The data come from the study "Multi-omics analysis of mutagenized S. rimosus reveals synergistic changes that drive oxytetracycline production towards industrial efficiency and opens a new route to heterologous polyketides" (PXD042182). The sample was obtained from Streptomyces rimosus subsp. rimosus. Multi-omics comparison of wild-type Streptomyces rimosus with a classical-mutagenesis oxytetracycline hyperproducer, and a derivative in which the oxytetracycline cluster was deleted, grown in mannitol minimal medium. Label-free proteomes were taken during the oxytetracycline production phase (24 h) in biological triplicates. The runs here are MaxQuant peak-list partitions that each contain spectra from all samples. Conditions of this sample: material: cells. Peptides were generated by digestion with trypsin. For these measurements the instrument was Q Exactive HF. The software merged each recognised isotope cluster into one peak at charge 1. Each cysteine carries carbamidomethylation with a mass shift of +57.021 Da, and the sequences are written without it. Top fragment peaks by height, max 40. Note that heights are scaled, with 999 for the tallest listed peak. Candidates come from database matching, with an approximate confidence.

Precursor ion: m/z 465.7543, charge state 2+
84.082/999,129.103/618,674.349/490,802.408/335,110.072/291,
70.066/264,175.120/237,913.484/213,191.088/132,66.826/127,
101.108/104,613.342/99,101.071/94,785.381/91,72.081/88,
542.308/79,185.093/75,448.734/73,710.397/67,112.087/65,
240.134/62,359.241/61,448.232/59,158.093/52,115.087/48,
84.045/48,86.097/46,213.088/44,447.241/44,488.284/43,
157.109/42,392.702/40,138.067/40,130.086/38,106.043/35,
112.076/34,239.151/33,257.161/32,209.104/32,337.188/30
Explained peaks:
imm. E-18	84.045
imm. K-17	84.082
imm. L/I	86.097
imm. Q	101.071
a1	101.108
imm. R-17	112.087
y1-18	157.109
y1-17	158.093
y1	175.120
b2-18	239.151
b2-17	240.134
b2	257.161
y3	359.241
y7-18^2	392.702
y4	488.284
y6	674.349
y7-17	785.381
y7	802.408
Assignment: KQGEELAR (99%)
PTMs: none | Monoisotopic mass: 929.4930 Da | Precursor error: +1.1 ppm | Explained intensity: 53% | Cleavages seen: 5 of 7 | Protein match: Resuscitation-promoting factor RpfA (rpfA, A0ABY3Z5B2) | Position in protein: 159-166 | Measured neutral mass: 929.494 Da | Residues whose order the peaks leave open: G3-E4, L6-A7